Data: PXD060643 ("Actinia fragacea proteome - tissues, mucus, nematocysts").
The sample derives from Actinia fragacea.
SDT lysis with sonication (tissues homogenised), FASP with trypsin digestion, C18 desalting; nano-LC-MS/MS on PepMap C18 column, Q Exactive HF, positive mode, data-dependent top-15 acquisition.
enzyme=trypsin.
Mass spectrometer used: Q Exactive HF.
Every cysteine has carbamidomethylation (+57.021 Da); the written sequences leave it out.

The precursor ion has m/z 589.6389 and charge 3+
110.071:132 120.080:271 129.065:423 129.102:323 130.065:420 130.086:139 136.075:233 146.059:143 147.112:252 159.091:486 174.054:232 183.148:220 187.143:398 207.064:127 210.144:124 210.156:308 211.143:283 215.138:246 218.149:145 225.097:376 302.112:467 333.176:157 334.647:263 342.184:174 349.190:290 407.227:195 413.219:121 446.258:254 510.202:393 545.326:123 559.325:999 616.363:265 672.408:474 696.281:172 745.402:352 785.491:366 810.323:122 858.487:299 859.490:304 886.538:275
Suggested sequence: SHGNNWNATILPLMAK
Probability: 99%
Modified residues: none
Monoisotopic mass: 1765.8934 Da
Mass error: +0.8 ppm
Bonds covered: 11 of 15
Measured neutral mass: 1765.895 Da
Stretches of unproven order: S1-H2, G3-N5, P12-L13
Explained peaks:
* 559.33 = y5
* 159.09 = imm W
* 672.41 = y6
* 187.14 = int(TI-CO)
* 510.20 = b5
* 225.10 = b2
* 785.49 = y7
* 129.10 = y1-H2O
* 349.19 = y3
* 211.14 = int(LP)
* 886.54 = y8
* 147.11 = y1
* 215.14 = int(TI)
* 183.15 = int(LP-CO)
* 342.18 = int(PLM)
* 696.28 = b6
* 218.15 = y2
* 130.09 = y1-NH3
* 110.07 = imm H
* 810.32 = b7
* 413.22 = int(PLMA)